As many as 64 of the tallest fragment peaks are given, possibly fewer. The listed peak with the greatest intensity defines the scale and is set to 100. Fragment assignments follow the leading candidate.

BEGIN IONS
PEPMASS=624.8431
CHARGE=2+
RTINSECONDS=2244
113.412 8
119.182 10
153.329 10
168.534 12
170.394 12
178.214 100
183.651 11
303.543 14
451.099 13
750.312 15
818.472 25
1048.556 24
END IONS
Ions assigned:
y6: 818.472
y8: 1048.556
Candidate sequences:
- LSTENK(gg)ITTK 50%
- LSTENKITTK(gg) 10%
Same sequence; the site is what is uncertain.
Neutral mass: 1247.672 Da

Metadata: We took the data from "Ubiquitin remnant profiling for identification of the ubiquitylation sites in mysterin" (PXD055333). The sample was prepared from Homo sapiens. enzyme=trypsin. Fragmentation: HCD; instrument: Orbitrap Fusion Lumos.